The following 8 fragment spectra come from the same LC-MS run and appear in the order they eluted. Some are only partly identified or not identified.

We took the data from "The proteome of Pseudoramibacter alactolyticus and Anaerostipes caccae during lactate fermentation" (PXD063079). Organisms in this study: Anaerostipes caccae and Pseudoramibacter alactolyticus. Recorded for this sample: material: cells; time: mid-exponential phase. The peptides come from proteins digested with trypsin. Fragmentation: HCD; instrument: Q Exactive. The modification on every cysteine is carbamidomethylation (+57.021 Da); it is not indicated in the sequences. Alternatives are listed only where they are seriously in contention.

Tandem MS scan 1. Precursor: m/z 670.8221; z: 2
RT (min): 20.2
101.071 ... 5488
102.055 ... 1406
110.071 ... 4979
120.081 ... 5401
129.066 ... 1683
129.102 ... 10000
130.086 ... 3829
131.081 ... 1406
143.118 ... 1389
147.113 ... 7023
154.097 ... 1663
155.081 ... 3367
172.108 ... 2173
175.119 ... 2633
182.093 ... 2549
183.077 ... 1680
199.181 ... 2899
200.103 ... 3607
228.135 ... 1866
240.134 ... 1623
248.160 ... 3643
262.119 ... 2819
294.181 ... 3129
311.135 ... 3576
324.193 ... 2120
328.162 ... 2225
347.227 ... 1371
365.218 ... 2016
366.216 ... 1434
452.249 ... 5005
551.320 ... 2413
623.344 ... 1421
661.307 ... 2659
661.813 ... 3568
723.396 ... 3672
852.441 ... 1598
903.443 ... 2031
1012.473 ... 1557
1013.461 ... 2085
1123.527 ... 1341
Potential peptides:
1. QAQCETAVSAFK at M+1	99%
Ions assigned:
101.071 ... 5488 a1
102.055 ... 1406 Imm-E
110.071 ... 4979 none
120.081 ... 5401 Imm-F
129.066 ... 1683 none
129.102 ... 10000 y1-H2O
130.086 ... 3829 y1-NH3
131.081 ... 1406 none
143.118 ... 1389 none
147.113 ... 7023 y1
154.097 ... 1663 none
155.081 ... 3367 none
172.108 ... 2173 a2
175.119 ... 2633 none
182.093 ... 2549 b2-H2O
183.077 ... 1680 b2-NH3
199.181 ... 2899 none
200.103 ... 3607 b2
228.135 ... 1866 none
240.134 ... 1623 none
248.160 ... 3643 none
262.119 ... 2819 none
294.181 ... 3129 y2
311.135 ... 3576 b3-NH3
324.193 ... 2120 none
328.162 ... 2225 b3
347.227 ... 1371 none
365.218 ... 2016 y3
366.216 ... 1434 none
452.249 ... 5005 y4
551.320 ... 2413 y5
623.344 ... 1421 none
661.307 ... 2659 prec-H2O++
661.813 ... 3568 prec-H2O++ isotope
723.396 ... 3672 y7
852.441 ... 1598 y8
903.443 ... 2031 none
1012.473 ... 1557 y9
1013.461 ... 2085 none
1123.527 ... 1341 none

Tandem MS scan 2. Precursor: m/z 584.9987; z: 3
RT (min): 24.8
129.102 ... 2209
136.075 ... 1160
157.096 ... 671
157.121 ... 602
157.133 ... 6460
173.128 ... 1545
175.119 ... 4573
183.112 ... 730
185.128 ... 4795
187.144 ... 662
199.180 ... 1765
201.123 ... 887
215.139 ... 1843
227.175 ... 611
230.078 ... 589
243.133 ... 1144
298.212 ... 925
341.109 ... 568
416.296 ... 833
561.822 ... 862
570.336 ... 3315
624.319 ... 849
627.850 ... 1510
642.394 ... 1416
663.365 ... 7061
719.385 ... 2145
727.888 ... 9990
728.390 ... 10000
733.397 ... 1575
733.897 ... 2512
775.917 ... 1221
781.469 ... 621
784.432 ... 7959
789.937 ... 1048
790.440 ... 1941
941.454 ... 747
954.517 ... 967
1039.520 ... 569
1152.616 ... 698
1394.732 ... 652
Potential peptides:
1. ALIEADNNLRPELKR at M+1	99%
Ions assigned:
129.102 ... 2209 none
136.075 ... 1160 none
157.096 ... 671 none
157.121 ... 602 none
157.133 ... 6460 a2
173.128 ... 1545 none
175.119 ... 4573 y1
183.112 ... 730 none
185.128 ... 4795 b2
187.144 ... 662 none
199.180 ... 1765 int(LI-CO)
201.123 ... 887 none
215.139 ... 1843 int(IE-CO)
227.175 ... 611 int(LI)
230.078 ... 589 int(DN)
243.133 ... 1144 int(IE)
298.212 ... 925 b3
341.109 ... 568 none
416.296 ... 833 y3
561.822 ... 862 y9-NH3++
570.336 ... 3315 y9++
624.319 ... 849 none
627.850 ... 1510 y10++
642.394 ... 1416 y5
663.365 ... 7061 y11++
719.385 ... 2145 none
727.888 ... 9990 y12++
728.390 ... 10000 y12++ isotope
733.397 ... 1575 none
733.897 ... 2512 none
775.917 ... 1221 y13-NH3++
781.469 ... 621 y6-NH3
784.432 ... 7959 y13++
789.937 ... 1048 none
790.440 ... 1941 none
941.454 ... 747 none
954.517 ... 967 none
1039.520 ... 569 none
1152.616 ... 698 none
1394.732 ... 652 none

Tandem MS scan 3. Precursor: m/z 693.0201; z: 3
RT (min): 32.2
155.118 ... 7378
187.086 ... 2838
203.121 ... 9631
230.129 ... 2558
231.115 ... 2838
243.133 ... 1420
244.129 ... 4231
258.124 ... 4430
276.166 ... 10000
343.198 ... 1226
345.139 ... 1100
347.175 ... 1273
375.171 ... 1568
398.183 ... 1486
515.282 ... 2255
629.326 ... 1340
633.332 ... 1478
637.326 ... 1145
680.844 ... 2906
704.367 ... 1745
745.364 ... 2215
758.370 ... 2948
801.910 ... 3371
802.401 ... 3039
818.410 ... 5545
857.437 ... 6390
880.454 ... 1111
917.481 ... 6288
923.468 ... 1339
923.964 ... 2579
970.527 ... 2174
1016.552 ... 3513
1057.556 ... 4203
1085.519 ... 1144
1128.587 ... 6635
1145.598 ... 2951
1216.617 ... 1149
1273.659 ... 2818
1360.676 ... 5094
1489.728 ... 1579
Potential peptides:
1. VMSGVLESGAEVVNANKDTR at M+1	99%
Ions assigned:
155.118 ... 7378 none
187.086 ... 2838 none
203.121 ... 9631 a2
230.129 ... 2558 none
231.115 ... 2838 b2
243.133 ... 1420 int(LE)
244.129 ... 4231 int(KD)
258.124 ... 4430 none
276.166 ... 10000 y2
343.198 ... 1226 none
345.139 ... 1100 int(ESGA)
347.175 ... 1273 a4
375.171 ... 1568 b4
398.183 ... 1486 none
515.282 ... 2255 none
629.326 ... 1340 none
633.332 ... 1478 y5
637.326 ... 1145 y12++
680.844 ... 2906 y13++
704.367 ... 1745 y6
745.364 ... 2215 y14++
758.370 ... 2948 none
801.910 ... 3371 y15++
802.401 ... 3039 none
818.410 ... 5545 y7
857.437 ... 6390 none
880.454 ... 1111 none
917.481 ... 6288 y8
923.468 ... 1339 y18++
923.964 ... 2579 y18++ isotope
970.527 ... 2174 none
1016.552 ... 3513 y9
1057.556 ... 4203 none
1085.519 ... 1144 none
1128.587 ... 6635 none
1145.598 ... 2951 y10
1216.617 ... 1149 y11
1273.659 ... 2818 y12
1360.676 ... 5094 y13
1489.728 ... 1579 y14

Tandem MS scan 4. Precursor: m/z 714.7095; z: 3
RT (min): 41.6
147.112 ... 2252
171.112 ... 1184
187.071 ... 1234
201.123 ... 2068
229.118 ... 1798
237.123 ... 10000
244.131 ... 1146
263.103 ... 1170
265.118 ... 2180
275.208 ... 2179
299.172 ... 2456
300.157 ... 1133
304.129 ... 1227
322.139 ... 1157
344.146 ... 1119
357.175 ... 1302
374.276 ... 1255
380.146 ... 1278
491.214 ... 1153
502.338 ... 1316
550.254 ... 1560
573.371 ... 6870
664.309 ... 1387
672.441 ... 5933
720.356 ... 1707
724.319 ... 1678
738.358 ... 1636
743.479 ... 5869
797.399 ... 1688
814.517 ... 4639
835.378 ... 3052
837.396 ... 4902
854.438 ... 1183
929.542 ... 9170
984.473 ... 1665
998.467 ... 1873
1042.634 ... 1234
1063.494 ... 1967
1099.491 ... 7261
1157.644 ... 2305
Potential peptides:
1. TYDKSELFDLDAAVAQVKK at M+1	99%
Ions assigned:
147.112 ... 2252 y1
171.112 ... 1184 int(AV)
187.071 ... 1234 int(DA)
201.123 ... 2068 int(DL-CO)
229.118 ... 1798 int(DL)
237.123 ... 10000 a2
244.131 ... 1146 int(DK)
263.103 ... 1170 int(FD)
265.118 ... 2180 b2
275.208 ... 2179 y2
299.172 ... 2456 int(VAQ)
300.157 ... 1133 int(LDA)
304.129 ... 1227 none
322.139 ... 1157 none
344.146 ... 1119 int(DLD)
357.175 ... 1302 int(DAAV)
374.276 ... 1255 y3
380.146 ... 1278 b3
491.214 ... 1153 b4-NH3
502.338 ... 1316 y4
550.254 ... 1560 b9++
573.371 ... 6870 y5
664.309 ... 1387 b11++
672.441 ... 5933 y6
720.356 ... 1707 none
724.319 ... 1678 b6
738.358 ... 1636 none
743.479 ... 5869 y7
797.399 ... 1688 none
814.517 ... 4639 y8
835.378 ... 3052 none
837.396 ... 4902 b7
854.438 ... 1183 none
929.542 ... 9170 y9
984.473 ... 1665 b8
998.467 ... 1873 none
1042.634 ... 1234 y10
1063.494 ... 1967 none
1099.491 ... 7261 b9
1157.644 ... 2305 y11

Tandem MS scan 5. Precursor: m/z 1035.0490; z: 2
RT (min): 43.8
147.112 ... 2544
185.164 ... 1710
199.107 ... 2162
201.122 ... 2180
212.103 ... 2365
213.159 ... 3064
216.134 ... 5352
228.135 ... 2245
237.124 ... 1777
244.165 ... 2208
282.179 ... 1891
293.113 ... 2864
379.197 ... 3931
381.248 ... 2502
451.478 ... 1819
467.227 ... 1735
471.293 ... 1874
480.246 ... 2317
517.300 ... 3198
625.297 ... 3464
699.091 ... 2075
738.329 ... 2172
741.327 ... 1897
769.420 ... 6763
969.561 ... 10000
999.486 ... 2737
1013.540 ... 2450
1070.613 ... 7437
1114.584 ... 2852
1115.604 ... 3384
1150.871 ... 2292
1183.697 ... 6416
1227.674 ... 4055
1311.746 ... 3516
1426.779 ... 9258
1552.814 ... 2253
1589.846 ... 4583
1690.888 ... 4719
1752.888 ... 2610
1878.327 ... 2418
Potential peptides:
1. SKYTYN[Deamidated]QITPEIIEQLK	90%
2. SKYTYNQ[Deamidated]ITPEIIEQLK	5%
Too few site-determining ions to place the modification firmly.
Ions assigned (first sequence):
147.112 ... 2544 y1
185.164 ... 1710 none
199.107 ... 2162 b2-NH3
201.122 ... 2180 none
212.103 ... 2365 none
213.159 ... 3064 none
216.134 ... 5352 b2
228.135 ... 2245 none
237.124 ... 1777 none
244.165 ... 2208 none
282.179 ... 1891 none
293.113 ... 2864 none
379.197 ... 3931 b3
381.248 ... 2502 none
451.478 ... 1819 none
467.227 ... 1735 none
471.293 ... 1874 none
480.246 ... 2317 b4
517.300 ... 3198 y4
625.297 ... 3464 b5-H2O
699.091 ... 2075 none
738.329 ... 2172 none
741.327 ... 1897 none
769.420 ... 6763 none
969.561 ... 10000 y8
999.486 ... 2737 b8
1013.540 ... 2450 none
1070.613 ... 7437 y9
1114.584 ... 2852 none
1115.604 ... 3384 none
1150.871 ... 2292 none
1183.697 ... 6416 y10
1227.674 ... 4055 none
1311.746 ... 3516 y11
1426.779 ... 9258 y12
1552.814 ... 2253 b13
1589.846 ... 4583 y13
1690.888 ... 4719 y14
1752.888 ... 2610 none
1878.327 ... 2418 none

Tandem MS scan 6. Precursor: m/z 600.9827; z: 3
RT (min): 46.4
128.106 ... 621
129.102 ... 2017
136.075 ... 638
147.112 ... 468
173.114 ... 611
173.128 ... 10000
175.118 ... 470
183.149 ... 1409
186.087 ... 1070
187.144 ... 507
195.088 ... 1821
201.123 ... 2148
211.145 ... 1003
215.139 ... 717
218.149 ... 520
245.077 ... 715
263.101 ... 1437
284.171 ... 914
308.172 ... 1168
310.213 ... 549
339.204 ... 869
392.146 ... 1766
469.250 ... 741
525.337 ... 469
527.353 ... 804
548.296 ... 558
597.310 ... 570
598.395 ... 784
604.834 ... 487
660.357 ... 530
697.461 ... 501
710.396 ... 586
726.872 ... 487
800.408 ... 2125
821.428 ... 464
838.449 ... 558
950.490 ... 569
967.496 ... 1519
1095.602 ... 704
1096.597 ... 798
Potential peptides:
1. SIFDELKEQLQANHK at M+1	99%
Ions assigned:
128.106 ... 621 none
129.102 ... 2017 y1-H2O
136.075 ... 638 none
147.112 ... 468 y1
173.114 ... 611 none
173.128 ... 10000 a2
175.118 ... 470 none
183.149 ... 1409 none
186.087 ... 1070 int(AN)
187.144 ... 507 none
195.088 ... 1821 none
201.123 ... 2148 b2
211.145 ... 1003 none
215.139 ... 717 none
218.149 ... 520 none
245.077 ... 715 int(DE)
263.101 ... 1437 int(FD)
284.171 ... 914 y2
308.172 ... 1168 none
310.213 ... 549 none
339.204 ... 869 none
392.146 ... 1766 int(FDE)
469.250 ... 741 y4
525.337 ... 469 none
527.353 ... 804 none
548.296 ... 558 y9++
597.310 ... 570 y5
598.395 ... 784 none
604.834 ... 487 y10++
660.357 ... 530 y11-H2O++
697.461 ... 501 none
710.396 ... 586 y6
726.872 ... 487 y12++
800.408 ... 2125 y13++
821.428 ... 464 y7-NH3
838.449 ... 558 y7
950.490 ... 569 none
967.496 ... 1519 y8
1095.602 ... 704 y9
1096.597 ... 798 y9 isotope

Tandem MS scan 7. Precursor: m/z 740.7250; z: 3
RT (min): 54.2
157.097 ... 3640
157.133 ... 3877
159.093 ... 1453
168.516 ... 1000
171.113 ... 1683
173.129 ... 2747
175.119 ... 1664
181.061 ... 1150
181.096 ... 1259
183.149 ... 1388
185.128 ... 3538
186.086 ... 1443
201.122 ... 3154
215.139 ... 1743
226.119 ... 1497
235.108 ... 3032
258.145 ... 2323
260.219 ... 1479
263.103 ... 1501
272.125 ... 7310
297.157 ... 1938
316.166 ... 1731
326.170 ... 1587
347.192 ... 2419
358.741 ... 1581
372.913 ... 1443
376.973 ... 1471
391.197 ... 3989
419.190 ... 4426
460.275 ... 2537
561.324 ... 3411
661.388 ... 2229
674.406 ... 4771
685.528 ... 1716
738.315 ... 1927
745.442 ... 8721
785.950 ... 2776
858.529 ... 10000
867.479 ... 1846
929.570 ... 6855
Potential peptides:
1. GVDFVSINTDNQALALTLAEK at M+1	95%
Ions assigned:
157.097 ... 3640 b2
157.133 ... 3877 int(AL-CO)
159.093 ... 1453 none
168.516 ... 1000 none
171.113 ... 1683 none
173.129 ... 2747 int(SI-CO)
175.119 ... 1664 none
181.061 ... 1150 none
181.096 ... 1259 none
183.149 ... 1388 none
185.128 ... 3538 int(AL)
186.086 ... 1443 none
201.122 ... 3154 int(SI)
215.139 ... 1743 int(LT)
226.119 ... 1497 none
235.108 ... 3032 int(DF-CO)
258.145 ... 2323 y2-H2O
260.219 ... 1479 none
263.103 ... 1501 int(DF)
272.125 ... 7310 b3
297.157 ... 1938 none
316.166 ... 1731 none
326.170 ... 1587 none
347.192 ... 2419 y3
358.741 ... 1581 none
372.913 ... 1443 none
376.973 ... 1471 none
391.197 ... 3989 a4
419.190 ... 4426 b4
460.275 ... 2537 y4
561.324 ... 3411 y5
661.388 ... 2229 none
674.406 ... 4771 y6
685.528 ... 1716 none
738.315 ... 1927 none
745.442 ... 8721 y7
785.950 ... 2776 none
858.529 ... 10000 y8
867.479 ... 1846 none
929.570 ... 6855 y9

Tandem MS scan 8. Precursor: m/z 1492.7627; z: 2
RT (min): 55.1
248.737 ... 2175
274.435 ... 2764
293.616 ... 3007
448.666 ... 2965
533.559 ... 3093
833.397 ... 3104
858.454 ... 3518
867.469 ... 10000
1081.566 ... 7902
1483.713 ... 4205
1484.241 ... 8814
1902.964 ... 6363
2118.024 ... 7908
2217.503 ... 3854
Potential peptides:
1. RAGIKPEDVDEVLMGCVLQAAQGQSVGR at M+1	60%
Ions assigned:
248.737 ... 2175 none
274.435 ... 2764 none
293.616 ... 3007 none
448.666 ... 2965 none
533.559 ... 3093 none
833.397 ... 3104 none
858.454 ... 3518 none
867.469 ... 10000 b8
1081.566 ... 7902 b10
1483.713 ... 4205 none
1484.241 ... 8814 none
1902.964 ... 6363 y18
2118.024 ... 7908 none
2217.503 ... 3854 none